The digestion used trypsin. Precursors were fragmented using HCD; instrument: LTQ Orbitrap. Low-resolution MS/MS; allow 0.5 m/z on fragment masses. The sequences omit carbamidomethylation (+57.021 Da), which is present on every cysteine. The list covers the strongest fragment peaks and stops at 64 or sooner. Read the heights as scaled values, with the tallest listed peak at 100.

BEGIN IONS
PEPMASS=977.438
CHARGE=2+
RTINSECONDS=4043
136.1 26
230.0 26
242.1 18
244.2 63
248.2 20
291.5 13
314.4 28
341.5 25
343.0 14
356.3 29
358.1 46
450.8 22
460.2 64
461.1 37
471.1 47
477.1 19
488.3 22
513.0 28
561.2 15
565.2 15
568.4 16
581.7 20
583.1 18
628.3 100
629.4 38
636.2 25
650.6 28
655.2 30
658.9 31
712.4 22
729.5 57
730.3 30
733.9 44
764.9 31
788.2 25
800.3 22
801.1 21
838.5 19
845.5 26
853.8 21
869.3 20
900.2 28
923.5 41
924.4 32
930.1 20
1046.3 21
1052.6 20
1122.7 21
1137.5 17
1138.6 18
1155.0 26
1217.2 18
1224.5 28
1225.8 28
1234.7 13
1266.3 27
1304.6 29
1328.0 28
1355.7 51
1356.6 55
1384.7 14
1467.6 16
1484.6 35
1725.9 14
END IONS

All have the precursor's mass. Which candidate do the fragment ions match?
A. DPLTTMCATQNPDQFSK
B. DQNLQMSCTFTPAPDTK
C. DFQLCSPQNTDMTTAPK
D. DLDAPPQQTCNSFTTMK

B
The b and y ion matches total 2 for A, 11 for B, 1 for C and 3 for D.

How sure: secure
Annotated peaks: 248.2: y2 | 460.2: y4 | 628.3: y6 | 729.5: y7 | 1137.5: y10 | 1224.5: y11 | 1355.7: y12 | 244.2: b2 | 358.1: b3 | 471.1: b4 | 800.3: b7-NH3 | 712.4: b6-H2O or y7-NH3 | 629.4: y6 isotope